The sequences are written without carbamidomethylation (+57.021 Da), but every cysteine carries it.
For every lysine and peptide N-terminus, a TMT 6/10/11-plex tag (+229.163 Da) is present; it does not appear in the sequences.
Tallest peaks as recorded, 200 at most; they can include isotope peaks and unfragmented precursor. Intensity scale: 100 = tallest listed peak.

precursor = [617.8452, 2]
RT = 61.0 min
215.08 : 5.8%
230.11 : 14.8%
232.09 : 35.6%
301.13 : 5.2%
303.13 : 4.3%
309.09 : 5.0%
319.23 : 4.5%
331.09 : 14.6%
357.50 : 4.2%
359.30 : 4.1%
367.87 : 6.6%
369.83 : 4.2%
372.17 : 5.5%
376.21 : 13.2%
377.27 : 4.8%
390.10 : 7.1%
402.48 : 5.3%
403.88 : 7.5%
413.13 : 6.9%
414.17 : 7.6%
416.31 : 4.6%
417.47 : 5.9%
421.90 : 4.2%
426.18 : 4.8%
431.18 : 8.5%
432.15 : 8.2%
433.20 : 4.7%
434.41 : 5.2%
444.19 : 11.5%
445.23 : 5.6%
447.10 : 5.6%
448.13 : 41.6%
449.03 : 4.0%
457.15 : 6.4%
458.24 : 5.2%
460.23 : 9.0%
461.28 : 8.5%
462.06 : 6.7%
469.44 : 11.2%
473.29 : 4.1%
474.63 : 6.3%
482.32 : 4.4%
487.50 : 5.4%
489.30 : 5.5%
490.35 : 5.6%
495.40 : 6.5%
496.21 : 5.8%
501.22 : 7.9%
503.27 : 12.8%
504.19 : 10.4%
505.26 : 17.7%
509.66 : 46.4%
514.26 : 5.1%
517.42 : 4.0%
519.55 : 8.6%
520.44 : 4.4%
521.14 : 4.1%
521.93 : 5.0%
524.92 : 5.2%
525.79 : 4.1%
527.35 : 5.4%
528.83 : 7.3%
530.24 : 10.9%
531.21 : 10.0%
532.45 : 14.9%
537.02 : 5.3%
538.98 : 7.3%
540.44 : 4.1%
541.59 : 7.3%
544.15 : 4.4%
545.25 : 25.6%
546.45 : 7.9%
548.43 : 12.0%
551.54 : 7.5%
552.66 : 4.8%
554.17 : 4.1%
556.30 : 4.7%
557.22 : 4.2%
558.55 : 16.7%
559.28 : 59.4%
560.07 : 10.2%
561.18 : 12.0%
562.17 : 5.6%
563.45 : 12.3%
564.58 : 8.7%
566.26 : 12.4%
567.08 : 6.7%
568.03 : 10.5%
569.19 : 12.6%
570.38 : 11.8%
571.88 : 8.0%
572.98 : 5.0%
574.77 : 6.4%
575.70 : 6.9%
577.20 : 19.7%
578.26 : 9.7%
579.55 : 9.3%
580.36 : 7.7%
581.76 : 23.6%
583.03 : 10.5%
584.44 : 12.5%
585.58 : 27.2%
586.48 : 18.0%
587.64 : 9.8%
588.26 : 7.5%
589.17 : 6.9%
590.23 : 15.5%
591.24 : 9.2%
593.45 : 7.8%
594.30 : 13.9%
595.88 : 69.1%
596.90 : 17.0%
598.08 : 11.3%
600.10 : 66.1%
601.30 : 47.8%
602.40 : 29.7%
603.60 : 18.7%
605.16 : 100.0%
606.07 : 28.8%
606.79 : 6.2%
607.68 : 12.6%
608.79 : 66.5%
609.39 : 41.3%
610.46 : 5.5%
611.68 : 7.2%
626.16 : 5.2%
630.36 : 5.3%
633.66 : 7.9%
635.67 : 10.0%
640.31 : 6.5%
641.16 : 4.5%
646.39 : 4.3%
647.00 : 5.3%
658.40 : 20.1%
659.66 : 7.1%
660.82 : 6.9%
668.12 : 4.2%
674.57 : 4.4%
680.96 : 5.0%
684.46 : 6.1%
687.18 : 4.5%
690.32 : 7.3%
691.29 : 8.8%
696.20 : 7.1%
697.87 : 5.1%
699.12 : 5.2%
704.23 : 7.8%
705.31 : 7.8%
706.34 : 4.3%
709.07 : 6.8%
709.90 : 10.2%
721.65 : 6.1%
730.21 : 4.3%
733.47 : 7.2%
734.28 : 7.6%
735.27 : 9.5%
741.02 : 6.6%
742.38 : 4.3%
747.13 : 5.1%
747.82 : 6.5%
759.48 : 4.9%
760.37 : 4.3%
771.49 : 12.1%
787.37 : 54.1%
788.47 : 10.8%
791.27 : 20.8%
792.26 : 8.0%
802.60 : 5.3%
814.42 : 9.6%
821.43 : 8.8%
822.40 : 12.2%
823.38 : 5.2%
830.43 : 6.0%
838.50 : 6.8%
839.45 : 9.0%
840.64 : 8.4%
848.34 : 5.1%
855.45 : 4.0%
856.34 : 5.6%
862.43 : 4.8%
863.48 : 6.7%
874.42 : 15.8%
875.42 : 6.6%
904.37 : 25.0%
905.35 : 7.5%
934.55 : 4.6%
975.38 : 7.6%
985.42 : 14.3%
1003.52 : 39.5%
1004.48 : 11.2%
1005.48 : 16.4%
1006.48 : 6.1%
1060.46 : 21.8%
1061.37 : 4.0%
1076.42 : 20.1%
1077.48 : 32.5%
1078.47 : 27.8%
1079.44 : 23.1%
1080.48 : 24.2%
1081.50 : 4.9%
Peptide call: TITIESEGR (99%)
PTMs: only the fixed ones
Molecular formula: C49[13C]4H92N13[15N]O19
Calculated monoisotopic mass: 1233.6768 Da
Explained intensity: 22%
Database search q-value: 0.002
From protein: Chromodomain-helicase-DNA-binding protein 9 (Chd9, Q8BYH8)
Species: Mus musculus
Neutral mass: 1233.676 Da
Annotation:
* 608.79 = parent-H2O++
* 787.37 = b5
* 448.13 = y4
* 1003.52 = b7
* 232.09 = y2
* 545.25 = b3
* 904.37 = y8
* 1060.46 = b8
* 791.27 = y7
* 658.40 = b4
* 577.20 = y5
* 874.42 = b6
* 331.09 = b1
* 985.42 = b7-H2O
* 444.19 = b2
* 1004.48 = b7 M+1
* 788.47 = b5 M+1
* 578.26 = y5 M+1
* 792.26 = y7 M+1
* 905.35 = y8 M+1
* 690.32 = y6
* 875.42 = b6 M+1
* 640.31 = b4-H2O
* 426.18 = b2-H2O
* 303.13 = a1
* 1061.37 = b8 M+1
* 449.03 = y4 M+1

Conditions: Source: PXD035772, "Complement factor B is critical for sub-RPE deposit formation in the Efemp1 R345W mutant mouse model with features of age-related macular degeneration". Source organism: Mus musculus. Enzymatic digestion was performed using trypsin. Fragmentation was carried out by CID, with Orbitrap Fusion Lumos as the instrument. Fragments were measured at unit resolution, so match them within 0.5 m/z.